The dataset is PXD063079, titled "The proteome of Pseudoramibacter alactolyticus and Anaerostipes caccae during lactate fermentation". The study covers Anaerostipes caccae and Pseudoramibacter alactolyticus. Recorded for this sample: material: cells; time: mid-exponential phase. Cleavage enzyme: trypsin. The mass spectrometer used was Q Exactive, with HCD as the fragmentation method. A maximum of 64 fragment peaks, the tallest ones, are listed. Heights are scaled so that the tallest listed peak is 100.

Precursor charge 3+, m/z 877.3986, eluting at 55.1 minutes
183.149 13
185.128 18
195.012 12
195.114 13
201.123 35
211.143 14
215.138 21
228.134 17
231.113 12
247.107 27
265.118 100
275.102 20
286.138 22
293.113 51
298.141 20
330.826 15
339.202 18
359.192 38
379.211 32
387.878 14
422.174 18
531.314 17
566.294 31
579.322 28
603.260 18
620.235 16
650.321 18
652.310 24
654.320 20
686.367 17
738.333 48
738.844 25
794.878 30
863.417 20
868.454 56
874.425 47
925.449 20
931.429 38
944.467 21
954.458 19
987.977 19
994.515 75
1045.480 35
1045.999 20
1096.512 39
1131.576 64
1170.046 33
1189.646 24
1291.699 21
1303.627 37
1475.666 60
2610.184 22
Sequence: EYFTDLDSAIGDGDHGMNLSIGFR, 90%
Mods: none
Molecular formula: C114H168N30O40S
Calculated monoisotopic mass: 2629.1755 Da
Explained intensity: 54%
Bond coverage: 11 of 23
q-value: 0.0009
Protein match: phosphoenolpyruvate--glycerone phosphotransferase (dhaL, E6MG44)
Residues: 26-49
Species: Pseudoramibacter alactolyticus
Neutral mass: 2629.174 Da
Explained peaks: [(379.211, "y_3"), (579.322, "y_5"), (994.515, "y_9"), (1131.576, "y_10"), (566.294, "y_10++"), (1303.627, "y_12"), (652.310, "y_12++"), (1475.666, "y_14"), (738.333, "y_14++"), (794.878, "y_15++"), (931.429, "y_18++"), (987.977, "y_19++"), (1045.480, "y_20++"), (293.113, "b_2"), (275.102, "b_2-H2O"), (422.174, "b_3-H2O"), (265.118, "a_2"), (185.128, "internal AI"), (201.123, "internal LS"), (228.134, "internal NL"), (286.138, "internal IGD")]